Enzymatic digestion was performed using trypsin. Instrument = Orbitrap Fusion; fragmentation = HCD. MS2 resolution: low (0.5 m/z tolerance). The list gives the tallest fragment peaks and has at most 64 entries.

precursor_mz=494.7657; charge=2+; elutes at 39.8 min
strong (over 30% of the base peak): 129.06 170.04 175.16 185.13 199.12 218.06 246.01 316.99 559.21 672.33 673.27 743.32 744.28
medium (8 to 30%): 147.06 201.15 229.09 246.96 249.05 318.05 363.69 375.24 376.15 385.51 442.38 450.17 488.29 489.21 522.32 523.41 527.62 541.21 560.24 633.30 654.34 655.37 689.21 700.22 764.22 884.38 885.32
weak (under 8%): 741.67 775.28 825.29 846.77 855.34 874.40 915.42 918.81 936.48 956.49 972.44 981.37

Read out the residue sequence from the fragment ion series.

With m/z 494.7657 and charge 2+, the precursor has a neutral mass of 987.517 Da.

Take water plus a proton (19.018) as the start and read the y series from the C-terminus:
y1 175.16: +156.14 = R
y3 375.24: +200.08 = possibly A + E, or C + P, or L/I + S, or T + V (order not shown)
y4 488.29: +113.05 = L/I
y5 559.21: +70.92 = A
y6 672.33: +113.12 = L/I
y7 743.32: +70.99 = A
y8 874.40: +131.08 = M
From the last y ion to the intact peptide (MH+): 114.12 = N

b ladder (N-terminus first), start = proton (1.007):
b2 246.01: +245.00 = possibly M + N (order not shown)
b3 316.99: +70.98 = A

What the steps support is NMALAL[200.08]R; they leave the rest open. Any L could be I.

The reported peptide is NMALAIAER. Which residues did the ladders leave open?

Gap 200.08 -> AE (200.080)
The whole peptide comes to 987.517 Da, against 987.517 measured.

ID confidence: 99%
Assigned peaks:
175.16  y1
375.24  y3
488.29  y4
559.21  y5
672.33  y6
743.32  y7
874.40  y8
246.01  b2
316.99  b3
541.21  y5-H2O
654.34  y6-H2O
655.37  y6-NH3
229.09  b2-NH3
218.06  a2
560.24  y5 iso1
673.27  y6 iso1
744.28  y7 iso1